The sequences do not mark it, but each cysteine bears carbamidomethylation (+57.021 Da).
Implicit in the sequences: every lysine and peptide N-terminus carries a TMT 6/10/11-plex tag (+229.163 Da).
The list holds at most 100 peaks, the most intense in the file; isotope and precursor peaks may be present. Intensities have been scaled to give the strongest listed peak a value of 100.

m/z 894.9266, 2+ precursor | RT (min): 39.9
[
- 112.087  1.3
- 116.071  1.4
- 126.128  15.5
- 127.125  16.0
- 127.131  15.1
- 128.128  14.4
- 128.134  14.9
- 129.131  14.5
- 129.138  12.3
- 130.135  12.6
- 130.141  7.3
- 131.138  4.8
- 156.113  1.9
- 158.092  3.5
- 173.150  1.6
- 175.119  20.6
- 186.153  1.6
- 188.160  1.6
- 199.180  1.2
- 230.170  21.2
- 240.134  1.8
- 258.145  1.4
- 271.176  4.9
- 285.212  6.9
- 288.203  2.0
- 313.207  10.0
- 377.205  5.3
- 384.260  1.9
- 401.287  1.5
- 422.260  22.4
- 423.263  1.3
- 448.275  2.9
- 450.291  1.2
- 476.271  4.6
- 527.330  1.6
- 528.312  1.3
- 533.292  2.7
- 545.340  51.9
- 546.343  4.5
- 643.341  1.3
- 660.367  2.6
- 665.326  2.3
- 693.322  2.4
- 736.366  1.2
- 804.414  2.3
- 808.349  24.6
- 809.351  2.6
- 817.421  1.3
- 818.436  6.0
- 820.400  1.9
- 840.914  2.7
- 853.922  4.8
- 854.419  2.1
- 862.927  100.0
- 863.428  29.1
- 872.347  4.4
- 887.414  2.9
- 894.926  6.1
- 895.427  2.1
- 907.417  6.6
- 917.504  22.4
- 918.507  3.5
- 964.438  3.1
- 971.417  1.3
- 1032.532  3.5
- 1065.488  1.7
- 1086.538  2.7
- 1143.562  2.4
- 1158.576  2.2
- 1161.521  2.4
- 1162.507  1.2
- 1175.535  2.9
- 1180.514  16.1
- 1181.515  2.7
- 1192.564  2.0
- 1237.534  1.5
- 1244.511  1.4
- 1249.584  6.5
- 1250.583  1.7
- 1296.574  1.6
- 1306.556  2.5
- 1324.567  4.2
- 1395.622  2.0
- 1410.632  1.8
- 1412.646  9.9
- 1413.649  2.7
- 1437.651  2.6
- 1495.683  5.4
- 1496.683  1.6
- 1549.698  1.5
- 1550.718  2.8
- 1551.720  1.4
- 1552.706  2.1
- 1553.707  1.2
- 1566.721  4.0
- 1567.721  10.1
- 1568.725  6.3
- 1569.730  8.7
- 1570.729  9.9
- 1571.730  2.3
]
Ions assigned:
112.087	Imm-R-NH3
126.128	reporter ion
127.125	reporter ion
127.131	reporter ion
128.128	reporter ion
128.134	reporter ion
129.131	reporter ion
129.138	reporter ion
130.135	reporter ion
130.141	reporter ion
131.138	reporter ion
158.092	y1-NH3
175.119	y1
230.170	whole tag
240.134	internal VGT-H2O
258.145	internal VGT
271.176	y2-NH3
288.203	y2
377.205	b1
384.260	y3-NH3
401.287	y3
476.271	b2-CH4SO
527.330	y5-H2O
528.312	y5-NH3
533.292	b3-CH4SO
545.340	y5
546.343	y5 13C
643.341	y6-NH3
660.367	y6
693.322	b4-CH4SO
808.349	b5-CH4SO
809.351	b5-CH4SO 13C
818.436	y8
862.927	parent-CH4SO^2
863.428	parent-CH4SO^2 13C
872.347	b5
894.926	parent^2
895.427	parent^2 13C
907.417	b6-CH4SO
917.504	y9
918.507	y9 13C
964.438	b7-CH4SO
971.417	b6
1032.532	y10
1065.488	b8-CH4SO
1175.535	y11-NH3
1180.514	b9-CH4SO
1181.515	b9-CH4SO 13C
1192.564	y11
1237.534	b10-CH4SO
1244.511	b9
1249.584	y12
1250.583	y12 13C
1324.567	b11-CH4SO
1395.622	y13-NH3
1412.646	y13
1413.649	y13 13C
1437.651	b12-CH4SO
Possible peptides:
#1 M[Oxidation]YGCDVGTDGSLLR, probability 99%
Chemical formula: C71[13C]4H122N19[15N]O26S2
Theoretical neutral mass: 1787.8385 Da
Mass error: +0.1 ppm
Explained intensity: 78%
Residues whose order the peaks leave open: G7-T8, G10-S11

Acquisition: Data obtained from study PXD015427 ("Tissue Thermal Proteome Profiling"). Sample from Rattus norvegicus. Protease used: trypsin. Fragmentation was carried out by HCD, with Q Exactive as the instrument.